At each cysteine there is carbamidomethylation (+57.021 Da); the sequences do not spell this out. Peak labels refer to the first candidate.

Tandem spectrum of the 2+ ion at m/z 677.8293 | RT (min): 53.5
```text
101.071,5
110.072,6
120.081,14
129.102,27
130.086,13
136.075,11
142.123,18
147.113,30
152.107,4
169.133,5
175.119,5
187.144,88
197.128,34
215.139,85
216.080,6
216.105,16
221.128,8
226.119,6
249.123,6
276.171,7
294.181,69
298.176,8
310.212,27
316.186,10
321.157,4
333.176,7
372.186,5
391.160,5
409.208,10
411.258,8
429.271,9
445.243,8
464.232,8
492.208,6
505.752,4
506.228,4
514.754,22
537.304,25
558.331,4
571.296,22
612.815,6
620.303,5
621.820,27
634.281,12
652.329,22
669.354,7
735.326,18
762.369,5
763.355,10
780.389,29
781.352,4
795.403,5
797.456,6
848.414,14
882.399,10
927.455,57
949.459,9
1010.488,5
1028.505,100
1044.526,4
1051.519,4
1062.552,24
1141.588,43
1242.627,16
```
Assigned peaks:
147.113	y1 +K
333.176	y3 +GE
795.403	y7
1051.519	y9 +QQ
130.086	y1-17
129.102	a2
101.071	imm. Q
120.081	imm. F
Top hit: VGM[+15.9949]QQMFALGEK
Confidence in the match: fairly high, 90%
Formula: C58H95N15O18S2; Precursor mass error: +1.4 ppm; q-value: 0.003; Species: Mus musculus; Residues the ladder does not order: V1-M3, M6-L9, G10-E11
Another precursor seems to contribute: ITITFQDKDFK (2+, m/z 678.36): b2 215.139, y2 294.181, y3 409.208, b4 429.271, y4 537.304, y5 652.329, y6 780.389, y7 927.455, y8 1028.505, b9 1062.552, y9 1141.588

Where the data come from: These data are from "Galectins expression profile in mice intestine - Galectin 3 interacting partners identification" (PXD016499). Species: Mus musculus. Sample conditions: strain: C57BL/6; material: jejunum enterocytes. The proteins had been digested by trypsin. Spectra were acquired by HCD fragmentation.